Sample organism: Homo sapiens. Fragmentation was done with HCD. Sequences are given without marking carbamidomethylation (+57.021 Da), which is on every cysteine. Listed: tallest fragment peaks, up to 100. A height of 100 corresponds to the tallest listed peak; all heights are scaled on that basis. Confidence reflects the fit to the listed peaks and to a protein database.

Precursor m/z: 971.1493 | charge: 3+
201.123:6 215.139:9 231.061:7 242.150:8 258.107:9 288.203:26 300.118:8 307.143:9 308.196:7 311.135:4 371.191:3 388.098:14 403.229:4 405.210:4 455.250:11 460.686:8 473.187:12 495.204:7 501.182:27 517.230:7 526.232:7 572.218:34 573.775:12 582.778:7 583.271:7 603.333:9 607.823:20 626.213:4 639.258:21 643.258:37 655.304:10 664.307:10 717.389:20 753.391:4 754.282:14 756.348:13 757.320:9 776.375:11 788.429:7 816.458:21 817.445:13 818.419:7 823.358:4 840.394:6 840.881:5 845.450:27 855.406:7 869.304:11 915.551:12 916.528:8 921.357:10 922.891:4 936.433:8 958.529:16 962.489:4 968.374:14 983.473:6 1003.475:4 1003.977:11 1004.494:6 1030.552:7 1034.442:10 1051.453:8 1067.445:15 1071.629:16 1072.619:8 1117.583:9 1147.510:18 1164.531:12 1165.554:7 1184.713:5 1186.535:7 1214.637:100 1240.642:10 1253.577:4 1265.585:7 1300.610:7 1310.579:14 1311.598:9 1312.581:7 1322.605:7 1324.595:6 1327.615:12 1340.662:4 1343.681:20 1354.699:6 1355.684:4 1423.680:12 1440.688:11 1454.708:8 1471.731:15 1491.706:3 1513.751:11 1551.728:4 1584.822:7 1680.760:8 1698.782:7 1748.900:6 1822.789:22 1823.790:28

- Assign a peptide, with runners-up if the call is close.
  - QAQSCPEHIIYIQEPSDVVNSLDLR - 99%

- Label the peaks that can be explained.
  y(2) +LR 288.20
y(3) +D 403.23
y(6) +NSL 717.39
y(7) +V 816.46
y(9) +DV 1030.55
y(10) +S 1117.58
y(11) +P 1214.64
y(11)^2+ 607.82
y(12) +E 1343.68
y(13) +Q 1471.73
y(14) +I 1584.82
b(9) 1051.45
b(9)^2+ 526.23
b(10)^2+ +I 582.78
b(11) +Y 1327.62
b(11)^2+ 664.31
b(12) +I 1440.69
y(13)-NH3 1454.71
b(3)-NH3 311.14
b(8)-NH3 921.36
b(8)-H2O^2+ 460.69
b(9)-NH3 1034.44
b(9)-H2O^2+ 517.23
b(10)-NH3 1147.51
b(10)-H2O^2+ 573.78
b(11)-NH3 1310.58
b(11)-H2O^2+ 655.30
b(12)-NH3 1423.68
b(13)-NH3 1551.73
b(13)-NH3^2+ 776.38
b(14)-NH3 1680.76
b(14)-H2O^2+ 840.39
b(14)-NH3^2+ 840.88
internal SL 201.12
internal IQ 242.15
internal QE 258.11
internal PSD 300.12
internal IQE 371.19
internal YIQ 405.21
internal PEHIIY 753.39

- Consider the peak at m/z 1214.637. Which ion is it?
  The ion at m/z 1214.637 is y(11), corresponding to the last 11 residues (PSDVVNSLDLR), charge 1+.

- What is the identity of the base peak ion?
  m/z 1214.637 = y(11); the last 11 residues (PSDVVNSLDLR), charge 1+.

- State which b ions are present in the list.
  b9, b10, b11 and b12.

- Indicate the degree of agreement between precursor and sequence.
  Calculated m/z: 971.1467; error: +2.7 ppm.